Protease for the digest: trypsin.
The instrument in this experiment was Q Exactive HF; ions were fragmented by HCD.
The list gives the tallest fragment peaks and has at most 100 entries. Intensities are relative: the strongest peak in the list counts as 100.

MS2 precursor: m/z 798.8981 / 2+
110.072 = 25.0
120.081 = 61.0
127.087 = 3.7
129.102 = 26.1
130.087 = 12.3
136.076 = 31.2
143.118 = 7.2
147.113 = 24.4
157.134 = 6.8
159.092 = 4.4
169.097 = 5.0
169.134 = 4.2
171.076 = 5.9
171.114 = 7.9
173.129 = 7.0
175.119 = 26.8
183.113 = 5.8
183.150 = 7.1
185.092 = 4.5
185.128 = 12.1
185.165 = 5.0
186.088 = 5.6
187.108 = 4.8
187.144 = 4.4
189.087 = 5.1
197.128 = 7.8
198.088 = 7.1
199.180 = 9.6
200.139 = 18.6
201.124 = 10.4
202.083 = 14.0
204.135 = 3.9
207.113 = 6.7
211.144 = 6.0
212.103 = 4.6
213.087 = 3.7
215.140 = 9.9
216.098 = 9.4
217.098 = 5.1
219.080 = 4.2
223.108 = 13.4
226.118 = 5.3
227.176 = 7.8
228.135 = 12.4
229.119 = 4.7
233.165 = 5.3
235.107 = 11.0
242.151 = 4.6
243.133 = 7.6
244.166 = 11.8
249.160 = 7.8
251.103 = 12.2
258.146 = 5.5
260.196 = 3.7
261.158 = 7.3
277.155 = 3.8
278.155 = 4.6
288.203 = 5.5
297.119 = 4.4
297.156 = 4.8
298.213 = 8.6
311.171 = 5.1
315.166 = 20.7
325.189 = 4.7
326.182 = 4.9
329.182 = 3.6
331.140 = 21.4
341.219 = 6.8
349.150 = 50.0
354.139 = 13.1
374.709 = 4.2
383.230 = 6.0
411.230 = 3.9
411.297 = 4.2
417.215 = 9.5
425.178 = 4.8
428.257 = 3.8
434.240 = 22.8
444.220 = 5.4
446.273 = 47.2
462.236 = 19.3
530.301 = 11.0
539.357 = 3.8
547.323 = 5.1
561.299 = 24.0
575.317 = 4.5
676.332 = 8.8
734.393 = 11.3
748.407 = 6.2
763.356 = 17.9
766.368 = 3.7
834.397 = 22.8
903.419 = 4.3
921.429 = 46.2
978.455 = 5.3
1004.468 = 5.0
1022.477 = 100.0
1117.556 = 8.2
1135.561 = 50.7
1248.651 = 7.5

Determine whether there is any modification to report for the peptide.
No, none.

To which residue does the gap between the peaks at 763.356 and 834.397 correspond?
Taking the difference yields 71.041, in agreement with alanine (A), residue mass 71.037.

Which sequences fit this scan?
FSNLLTSASDDGTIR
Confidence in the match: very strong, 99%
Other candidates: -

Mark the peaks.
120.081 → F immonium
171.076 → internal-TS-H2O
175.119 → y1
187.144 → internal-LT-CO
189.087 → internal-TS
197.128 → internal-LT-H2O
199.180 → internal-LL-CO
200.139 → internal-NL-CO
202.083 → internal-SN
207.113 → a2
215.140 → internal-LT
217.098 → b2-H2O
227.176 → internal-LL
228.135 → internal-NL
235.107 → b2
288.203 → y2
297.156 → internal-SNL-H2O
315.166 → internal-SNL
331.140 → b3-H2O
341.219 → internal-NLL
349.150 → b3
434.240 → a4
444.220 → b4-H2O
446.273 → y4
462.236 → b4
547.323 → a5
561.299 → y5
575.317 → b5
676.332 → y6
763.356 → y7
834.397 → y8
903.419 → y9-H2O
921.429 → y9
1004.468 → y10-H2O
1022.477 → y10
1117.556 → y11-H2O
1135.561 → y11
1248.651 → y12

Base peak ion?
The peak at m/z 1022.477 is y10: the last 10 residues (TSASDDGTIR), charge 1+.

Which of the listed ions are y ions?
y1, y2, y4, y5, y6, y7, y8, y9, y10, y11 and y12.

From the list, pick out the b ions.
b2, b3, b4 and b5.